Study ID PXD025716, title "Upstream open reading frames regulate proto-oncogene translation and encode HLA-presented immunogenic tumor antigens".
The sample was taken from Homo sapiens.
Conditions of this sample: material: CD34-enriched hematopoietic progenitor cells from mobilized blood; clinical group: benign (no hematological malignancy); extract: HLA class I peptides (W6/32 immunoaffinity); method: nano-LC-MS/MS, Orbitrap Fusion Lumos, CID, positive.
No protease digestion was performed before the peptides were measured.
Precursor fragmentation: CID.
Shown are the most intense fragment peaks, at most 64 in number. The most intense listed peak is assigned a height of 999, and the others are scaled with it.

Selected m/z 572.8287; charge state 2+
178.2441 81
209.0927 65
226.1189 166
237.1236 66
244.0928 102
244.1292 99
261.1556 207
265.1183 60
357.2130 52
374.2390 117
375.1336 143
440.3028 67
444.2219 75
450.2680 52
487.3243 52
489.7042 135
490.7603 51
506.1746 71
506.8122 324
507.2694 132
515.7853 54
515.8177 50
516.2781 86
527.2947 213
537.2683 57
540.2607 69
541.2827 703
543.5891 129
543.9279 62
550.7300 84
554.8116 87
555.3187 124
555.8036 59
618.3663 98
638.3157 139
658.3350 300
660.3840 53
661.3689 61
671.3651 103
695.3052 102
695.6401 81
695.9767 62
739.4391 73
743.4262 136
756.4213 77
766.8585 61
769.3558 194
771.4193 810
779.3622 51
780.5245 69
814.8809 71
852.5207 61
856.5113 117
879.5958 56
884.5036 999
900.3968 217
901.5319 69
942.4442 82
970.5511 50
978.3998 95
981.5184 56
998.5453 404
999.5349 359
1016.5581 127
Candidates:
- RQLEMILNK | 99%
PTMs: none; Calculated mass: 1143.6434 Da; Backbone bonds with an ion: 5 of 8; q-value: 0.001
Identified fragments: y2 261.1556, y3 374.2390, y4 487.3243, y5 618.3663, b4 527.2947, b5 658.3350, b6 771.4193, b7 884.5036, b8 998.5453, y2-NH3 244.1292, y3-NH3 357.2130, b8-NH3 981.5184, a6 743.4262, a7 856.5113, a8 970.5511